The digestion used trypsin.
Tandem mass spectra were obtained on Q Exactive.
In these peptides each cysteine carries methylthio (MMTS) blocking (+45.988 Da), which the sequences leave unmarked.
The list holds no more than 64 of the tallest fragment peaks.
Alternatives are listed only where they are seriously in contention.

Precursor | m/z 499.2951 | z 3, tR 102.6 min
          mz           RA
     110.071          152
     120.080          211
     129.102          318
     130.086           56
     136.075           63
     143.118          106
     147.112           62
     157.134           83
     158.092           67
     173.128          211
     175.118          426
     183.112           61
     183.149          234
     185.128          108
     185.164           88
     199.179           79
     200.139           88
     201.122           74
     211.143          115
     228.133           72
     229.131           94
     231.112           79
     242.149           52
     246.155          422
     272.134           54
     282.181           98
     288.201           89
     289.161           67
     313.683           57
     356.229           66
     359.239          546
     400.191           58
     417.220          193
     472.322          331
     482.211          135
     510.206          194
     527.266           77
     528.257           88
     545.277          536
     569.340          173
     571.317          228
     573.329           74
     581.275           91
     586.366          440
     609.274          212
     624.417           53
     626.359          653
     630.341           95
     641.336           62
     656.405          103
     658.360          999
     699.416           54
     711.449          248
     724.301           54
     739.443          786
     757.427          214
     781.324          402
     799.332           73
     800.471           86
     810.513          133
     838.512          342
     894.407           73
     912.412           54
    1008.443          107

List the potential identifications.
LRLDQLVIQQNR (prob. 99%)

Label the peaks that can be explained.
175.118	y1
289.161	y2
417.220	y3
545.277	y4
658.360	y5
757.427	y6
626.359	b5
313.683	b5²⁺
739.443	b6
838.512	b7
158.092	y1-NH3
272.134	y2-NH3
400.191	y3-NH3
527.266	y4-H2O
641.336	y5-NH3
711.449	a6
810.513	a7

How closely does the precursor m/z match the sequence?
The error is +0.3 ppm, given a calculated m/z of 499.2950.

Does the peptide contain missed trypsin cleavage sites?
n = 1; after R2.